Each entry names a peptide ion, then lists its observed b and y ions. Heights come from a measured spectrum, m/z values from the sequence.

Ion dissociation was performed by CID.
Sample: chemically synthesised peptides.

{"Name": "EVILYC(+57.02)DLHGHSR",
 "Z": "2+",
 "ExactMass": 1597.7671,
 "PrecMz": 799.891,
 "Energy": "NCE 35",
 "peak_list": [[229.118,4.00,"b2"],[262.151,6.67,"y2"],[342.202,16.00,"b3"],[399.210,12.00,"y3"],[411.204,1.33,"y7++"],[455.286,9.33,"b4"],[456.231,64.01,"y4"],[491.220,6.67,"y8++"],[572.751,33.33,"y9++"],[593.290,53.32,"y5"],[600.790,8.00,"b10++"],[618.350,6.67,"b5"],[629.293,62.65,"y10++"],[669.319,1.33,"b11++"],[685.835,68.02,"y11++"],[706.374,57.32,"y6"],[735.370,16.00,"y12++"],[778.380,6.67,"b6"],[821.401,26.66,"y7"],[893.407,10.67,"b7"],[981.432,87.99,"y8"],[1006.491,6.67,"b8"],[1143.550,34.67,"b9"],[1144.495,100.00,"y9"],[1200.572,10.67,"b10"],[1257.579,32.01,"y10"],[1337.631,12.00,"b11"],[1370.663,6.67,"y11"],[1424.663,5.33,"b12"]]}

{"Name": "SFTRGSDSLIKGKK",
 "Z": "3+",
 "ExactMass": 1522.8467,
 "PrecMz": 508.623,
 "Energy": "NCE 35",
 "peak_list": [[147.113,2.00,"y1"],[235.108,2.00,"b2"],[275.208,1.00,"y2"],[287.208,4.00,"y5++"],[332.229,10.00,"y3"],[336.155,20.00,"b3"],[343.750,2.00,"y6++"],[387.266,27.00,"y7++"],[419.688,2.00,"b8++"],[444.779,5.00,"y8++"],[460.324,15.00,"y4"],[476.230,14.00,"b9++"],[488.295,7.00,"y9++"],[492.257,3.00,"b4"],[532.772,1.00,"b10++"],[549.278,1.00,"b5"],[573.408,18.99,"y5"],[594.857,2.00,"y11++"],[596.820,2.00,"b11++"],[625.330,3.00,"b12++"],[636.310,12.00,"b6"],[645.380,14.00,"y12++"],[686.492,2.00,"y6"],[689.378,100.00,"b13++"],[718.915,4.00,"y13++"],[751.337,47.00,"b7"],[773.524,1.00,"y7"],[838.369,11.00,"b8"],[888.551,1.00,"y8"],[951.453,17.00,"b9"],[1064.537,16.00,"b10"],[1192.632,2.00,"b11"]]}

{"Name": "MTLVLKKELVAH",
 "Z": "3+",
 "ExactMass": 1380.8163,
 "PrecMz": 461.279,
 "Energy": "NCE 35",
 "peak_list": [[156.077,13.00,"y1"],[227.114,5.00,"y2"],[233.095,13.00,"b2"],[284.658,2.00,"y5++"],[326.182,6.00,"y3"],[346.180,5.00,"b3"],[348.706,9.00,"y6++"],[407.765,2.00,"b7++"],[412.753,13.00,"y7++"],[439.266,16.00,"y4"],[445.248,23.00,"b4"],[469.295,14.00,"y8++"],[472.286,2.00,"b8++"],[518.829,31.01,"y9++"],[528.828,3.00,"b9++"],[558.332,7.00,"b5"],[568.309,11.00,"y5"],[575.371,100.00,"y10++"],[578.362,3.00,"b10++"],[613.881,9.00,"b11++"],[625.895,79.98,"y11++"],[696.404,9.00,"y6"],[814.522,2.00,"b7"],[824.499,3.00,"y7"],[937.583,1.00,"y8"]]}

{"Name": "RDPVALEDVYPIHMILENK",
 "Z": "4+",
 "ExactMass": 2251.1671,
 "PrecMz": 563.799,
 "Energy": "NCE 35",
 "peak_list": [[270.150,2.00,"b5++"],[326.692,11.00,"b6++"],[369.188,1.00,"b3"],[391.214,23.00,"b7++"],[419.894,2.00,"y10+++"],[448.727,12.00,"b8++"],[452.916,2.00,"y11+++"],[468.257,10.00,"b4"],[491.259,6.00,"y12+++"],[498.261,47.00,"b9++"],[503.282,2.00,"y4"],[534.273,18.99,"y13+++"],[539.294,40.99,"b5"],[546.277,5.00,"b14+++"],[547.805,49.00,"y9++"],[571.968,9.00,"y14+++"],[579.793,6.00,"b10++"],[595.647,3.00,"y15+++"],[629.337,68.99,"y10++"],[652.378,26.00,"b6"],[678.871,32.01,"y11++"],[736.384,100.00,"y12++"],[747.407,1.00,"y6"],[753.391,3.00,"b13++"],[781.420,4.00,"b7"],[800.906,46.00,"y13++"],[857.448,3.00,"y14++"],[884.466,1.00,"y7"],[892.966,2.00,"y15++"],[896.447,13.00,"b8"],[995.516,2.00,"b9"]]}

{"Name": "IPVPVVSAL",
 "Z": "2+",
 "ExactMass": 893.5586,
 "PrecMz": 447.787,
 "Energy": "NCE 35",
 "peak_list": [[132.102,10.00,"y1"],[203.139,17.00,"y2"],[211.144,2.00,"b2"],[290.171,26.00,"y3"],[310.213,15.00,"b3"],[389.239,46.00,"y4"],[407.265,2.00,"b4"],[506.334,58.01,"b5"],[585.361,25.00,"y6"],[605.402,50.00,"b6"],[684.429,3.00,"y7"],[692.434,15.00,"b7"],[763.471,100.00,"b8"],[781.482,6.00,"y8"]]}

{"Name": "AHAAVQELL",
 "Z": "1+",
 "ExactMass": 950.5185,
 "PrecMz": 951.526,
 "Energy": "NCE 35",
 "peak_list": [[280.140,2.00,"b3"],[351.178,4.00,"b4"],[450.246,15.00,"b5"],[502.287,1.00,"y4"],[578.305,11.00,"b6"],[672.393,1.00,"y6"],[707.347,34.01,"b7"],[743.430,2.00,"y7"],[820.431,100.00,"b8"],[880.489,1.00,"y8"]]}

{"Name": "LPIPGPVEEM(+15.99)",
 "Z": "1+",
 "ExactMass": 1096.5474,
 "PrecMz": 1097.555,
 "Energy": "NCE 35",
 "peak_list": [[620.260,6.00,"y5"],[674.424,3.00,"b7"],[677.281,2.00,"y6"],[774.334,100.00,"y7"],[803.466,5.00,"b8"],[887.418,7.00,"y8"],[932.509,11.00,"b9"],[984.471,2.00,"y9"]]}

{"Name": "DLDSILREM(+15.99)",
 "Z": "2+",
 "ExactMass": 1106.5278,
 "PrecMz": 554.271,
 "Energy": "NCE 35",
 "peak_list": [[166.053,2.00,"y1"],[229.118,9.00,"b2"],[295.096,10.00,"y2"],[344.145,11.00,"b3"],[431.177,12.00,"b4"],[440.216,7.00,"y7++"],[451.197,49.00,"y3"],[471.748,2.00,"b8++"],[496.758,2.00,"y8++"],[544.261,12.00,"b5"],[564.281,100.00,"y4"],[657.345,27.00,"b6"],[677.365,15.00,"y5"],[764.397,18.99,"y6"],[813.446,29.00,"b7"],[879.424,31.01,"y7"],[942.489,13.00,"b8"]]}